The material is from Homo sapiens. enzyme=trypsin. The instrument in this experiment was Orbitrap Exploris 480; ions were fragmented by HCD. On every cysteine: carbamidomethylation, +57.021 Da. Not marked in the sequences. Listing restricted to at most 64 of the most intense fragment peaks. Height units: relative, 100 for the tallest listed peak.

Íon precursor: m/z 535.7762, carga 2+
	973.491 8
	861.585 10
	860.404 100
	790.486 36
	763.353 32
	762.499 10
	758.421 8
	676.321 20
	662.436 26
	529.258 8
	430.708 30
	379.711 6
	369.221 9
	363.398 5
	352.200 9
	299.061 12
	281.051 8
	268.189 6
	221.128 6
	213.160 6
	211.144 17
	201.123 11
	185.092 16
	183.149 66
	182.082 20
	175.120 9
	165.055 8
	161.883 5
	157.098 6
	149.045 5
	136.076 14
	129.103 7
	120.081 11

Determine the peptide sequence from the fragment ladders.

Converting the precursor at m/z 535.7762 (2+) to neutral mass gives 1069.538 Da.

y series, C-terminal end first, starting from the mass of water plus a proton (19.018):
y1 175.120: +156.102 = R
y3 369.221: +194.101 = possibly P + P
y4 529.258: +160.037 = C(+57.02)
y5 676.321: +147.063 = F
y6 763.353: +87.032 = S
y7 860.404: +97.051 = P
y8 973.491: +113.087 = L/I
Last y ion to whole peptide (MH+): 97.05 = P

Sequence with mass gaps: PLPSFC(194.101 Da)R. L is written for L/I.

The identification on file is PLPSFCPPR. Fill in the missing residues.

194.101 = PP (calculated 194.106)
Its calculated mass is 1069.538 Da, and the precursor gives 1069.538.

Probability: 0.99
Fragment annotation: y_1 (175.120) | y_3 (369.221) | y_4 (529.258) | y_5 (676.321) | y_6 (763.353) | y_7 (860.404) | y_7^2 (430.708) | y_8 (973.491) | b_2 (211.144) | y_3-NH3 (352.200) | a_2 (183.149) | int. PS-CO (157.098) | int. PS (185.092) | F immonium (120.081)